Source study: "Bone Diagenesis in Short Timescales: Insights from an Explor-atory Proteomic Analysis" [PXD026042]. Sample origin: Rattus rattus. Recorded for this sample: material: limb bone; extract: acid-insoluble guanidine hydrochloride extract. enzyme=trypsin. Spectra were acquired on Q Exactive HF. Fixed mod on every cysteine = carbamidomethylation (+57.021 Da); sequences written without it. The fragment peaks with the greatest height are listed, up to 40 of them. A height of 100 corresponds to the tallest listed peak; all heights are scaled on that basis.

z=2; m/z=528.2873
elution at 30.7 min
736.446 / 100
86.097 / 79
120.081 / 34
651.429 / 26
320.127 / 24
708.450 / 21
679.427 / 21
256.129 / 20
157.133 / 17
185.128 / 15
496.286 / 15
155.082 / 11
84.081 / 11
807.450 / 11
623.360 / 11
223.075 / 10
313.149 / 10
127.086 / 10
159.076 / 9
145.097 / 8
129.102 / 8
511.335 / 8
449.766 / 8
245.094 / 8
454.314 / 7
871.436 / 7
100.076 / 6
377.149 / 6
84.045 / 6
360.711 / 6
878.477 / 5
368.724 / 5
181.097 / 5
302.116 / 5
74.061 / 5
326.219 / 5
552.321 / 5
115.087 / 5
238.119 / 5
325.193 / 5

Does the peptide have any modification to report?
Yes. Modification entry: oxidation on M10.

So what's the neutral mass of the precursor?
The m/z less the proton mass (1.00728), all multiplied by 2, is 1054.560 Da.

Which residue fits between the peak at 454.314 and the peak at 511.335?
The difference is 57.021, which corresponds to glycine (G), residue mass 57.021.

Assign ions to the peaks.
m/z 223.08: y2 +M(+15.99)G
m/z 320.13: y3 +P
m/z 377.15: y4 +G
m/z 185.13: b2 +LA
m/z 454.31: b4 +LR
m/z 511.34: b5 +G
m/z 679.43: b7 +PA
m/z 736.45: b8 +G
m/z 368.72: b8^2+
m/z 159.08: y2-CH4SO
m/z 256.13: y3-CH4SO
m/z 302.12: y3-H2O
m/z 313.15: y4-CH4SO
m/z 807.45: y9-CH4SO
m/z 157.13: a2
m/z 651.43: a7
m/z 708.45: a8
m/z 496.29: prec-CH4SO^2+
m/z 127.09: internal GP-CO
m/z 155.08: internal GP
m/z 245.09: internal PM(+15.99)
m/z 86.10: immonium L/I

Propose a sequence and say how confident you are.
LALRGPAGPM(+15.99)G (prob. 95%)